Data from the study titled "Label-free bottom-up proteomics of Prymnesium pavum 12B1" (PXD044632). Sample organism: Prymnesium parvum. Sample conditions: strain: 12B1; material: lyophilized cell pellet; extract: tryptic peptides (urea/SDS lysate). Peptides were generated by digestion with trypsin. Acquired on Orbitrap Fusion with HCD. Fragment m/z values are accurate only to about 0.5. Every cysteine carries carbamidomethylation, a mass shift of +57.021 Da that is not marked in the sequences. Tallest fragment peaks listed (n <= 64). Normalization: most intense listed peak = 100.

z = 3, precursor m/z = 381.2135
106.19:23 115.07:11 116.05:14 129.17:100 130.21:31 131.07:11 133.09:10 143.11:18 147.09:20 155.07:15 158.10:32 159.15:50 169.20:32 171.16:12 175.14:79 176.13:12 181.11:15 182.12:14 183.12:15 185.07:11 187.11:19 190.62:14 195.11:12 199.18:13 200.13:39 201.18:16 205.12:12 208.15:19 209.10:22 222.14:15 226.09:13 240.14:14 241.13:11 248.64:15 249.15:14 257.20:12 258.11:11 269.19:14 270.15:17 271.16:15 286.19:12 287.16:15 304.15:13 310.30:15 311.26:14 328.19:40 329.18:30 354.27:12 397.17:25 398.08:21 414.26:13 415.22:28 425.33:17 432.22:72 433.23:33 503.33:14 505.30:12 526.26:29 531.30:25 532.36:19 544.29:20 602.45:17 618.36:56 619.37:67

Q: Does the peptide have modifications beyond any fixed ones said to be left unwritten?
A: No, none.

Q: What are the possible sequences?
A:
#1 AKQPVSVQER 0.99

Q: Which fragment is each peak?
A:
175.14 y1
432.22 y3
618.36 y5
328.19 b3
200.13 b2
415.22 y3-NH3
531.30 y4
425.33 b4
183.12 b2-NH3
287.16 y2-NH3
304.15 y2
414.26 y3-H2O
286.19 y2-H2O

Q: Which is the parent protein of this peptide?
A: O-methyltransferase domain-containing protein (AB1Y20_013138, A0AB34IM92), residues 247 to 256.